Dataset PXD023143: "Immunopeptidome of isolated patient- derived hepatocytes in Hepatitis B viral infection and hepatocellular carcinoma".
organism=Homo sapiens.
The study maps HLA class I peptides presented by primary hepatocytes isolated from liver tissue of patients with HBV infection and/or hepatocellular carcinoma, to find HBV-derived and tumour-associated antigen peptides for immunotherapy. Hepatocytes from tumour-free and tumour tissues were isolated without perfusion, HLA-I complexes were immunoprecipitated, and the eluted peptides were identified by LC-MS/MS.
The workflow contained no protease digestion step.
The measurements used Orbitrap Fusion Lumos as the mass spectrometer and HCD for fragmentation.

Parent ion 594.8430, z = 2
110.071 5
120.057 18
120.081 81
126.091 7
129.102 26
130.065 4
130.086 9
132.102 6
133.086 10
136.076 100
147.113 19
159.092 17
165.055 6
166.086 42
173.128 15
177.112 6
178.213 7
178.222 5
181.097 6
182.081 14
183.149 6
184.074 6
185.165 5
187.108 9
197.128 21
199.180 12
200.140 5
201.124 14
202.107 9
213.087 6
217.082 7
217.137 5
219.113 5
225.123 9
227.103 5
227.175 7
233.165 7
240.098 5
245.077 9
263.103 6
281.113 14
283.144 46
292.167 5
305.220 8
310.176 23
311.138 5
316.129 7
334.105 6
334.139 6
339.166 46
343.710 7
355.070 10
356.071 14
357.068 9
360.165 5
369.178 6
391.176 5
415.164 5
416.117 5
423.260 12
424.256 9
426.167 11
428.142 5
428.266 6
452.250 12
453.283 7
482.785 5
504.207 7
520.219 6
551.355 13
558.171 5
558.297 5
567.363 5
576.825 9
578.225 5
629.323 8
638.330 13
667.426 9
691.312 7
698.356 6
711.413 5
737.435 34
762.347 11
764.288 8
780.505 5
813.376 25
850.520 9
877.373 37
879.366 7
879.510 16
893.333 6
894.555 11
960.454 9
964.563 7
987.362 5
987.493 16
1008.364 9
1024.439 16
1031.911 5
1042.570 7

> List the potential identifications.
{"(-17.03)-QINLWKIYK": "confident"}

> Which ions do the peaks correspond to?
147.113 [y1 +K], 310.176 [y2 +Y], 423.260 [y3 +I], 551.355 [y4 +K], 737.435 [y5 +W], 850.520 [y6 +L], 964.563 [y7 +N], 482.785 [y7^2+], 225.123 [b2 +(-17.03)-QI], 339.166 [b3 +N], 452.250 [b4 +L], 638.330 [b5 +W], 879.510 [b7 +KI], 1042.570 [b8 +Y], 129.102 [y1-H2O], 130.086 [y1-NH3], 292.167 [y2-H2O], 197.128 [a2], 424.256 [a4], 428.266 [int(LWK)], 136.076 [imm. Y], 159.092 [imm. W]

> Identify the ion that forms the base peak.
m/z 136.076 is assigned as imm. Y, that is, the immonium ion of tyrosine.

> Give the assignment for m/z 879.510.
m/z 879.510 corresponds to b7, i.e. the first 7 residues (QINLWKI), charge 1+.